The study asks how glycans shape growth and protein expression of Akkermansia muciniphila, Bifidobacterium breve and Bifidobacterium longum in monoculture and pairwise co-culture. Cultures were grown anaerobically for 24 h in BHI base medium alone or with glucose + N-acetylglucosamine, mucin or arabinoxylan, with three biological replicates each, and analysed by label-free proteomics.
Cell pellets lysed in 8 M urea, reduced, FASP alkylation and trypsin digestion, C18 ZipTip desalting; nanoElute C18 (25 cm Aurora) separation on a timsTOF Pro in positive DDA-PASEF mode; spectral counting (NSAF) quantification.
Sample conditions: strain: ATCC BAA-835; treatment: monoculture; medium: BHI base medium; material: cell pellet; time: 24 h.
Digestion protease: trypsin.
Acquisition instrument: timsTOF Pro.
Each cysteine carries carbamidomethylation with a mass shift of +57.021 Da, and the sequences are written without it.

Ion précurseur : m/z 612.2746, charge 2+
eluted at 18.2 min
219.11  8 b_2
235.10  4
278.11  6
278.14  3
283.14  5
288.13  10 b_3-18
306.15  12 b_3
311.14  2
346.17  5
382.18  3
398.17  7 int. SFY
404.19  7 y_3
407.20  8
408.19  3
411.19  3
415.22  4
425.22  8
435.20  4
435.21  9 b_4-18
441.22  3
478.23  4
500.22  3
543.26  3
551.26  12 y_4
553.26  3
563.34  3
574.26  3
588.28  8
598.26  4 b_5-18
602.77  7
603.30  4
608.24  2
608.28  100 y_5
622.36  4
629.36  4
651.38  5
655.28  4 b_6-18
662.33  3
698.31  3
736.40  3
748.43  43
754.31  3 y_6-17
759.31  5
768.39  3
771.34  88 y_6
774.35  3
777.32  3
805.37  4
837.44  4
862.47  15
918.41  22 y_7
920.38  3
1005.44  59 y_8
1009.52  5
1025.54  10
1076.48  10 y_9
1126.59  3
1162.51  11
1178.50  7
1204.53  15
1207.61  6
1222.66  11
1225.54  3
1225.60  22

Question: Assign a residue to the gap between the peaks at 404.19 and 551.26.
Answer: Delta = 147.07; match: phenylalanine (F) (residue mass 147.07).

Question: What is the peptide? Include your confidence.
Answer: {"FASFYGFNDR": "confident, 99%"}

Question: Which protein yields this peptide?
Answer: Glycosyltransferase (Amuc_0944, B2UQP1), residues 326 to 335.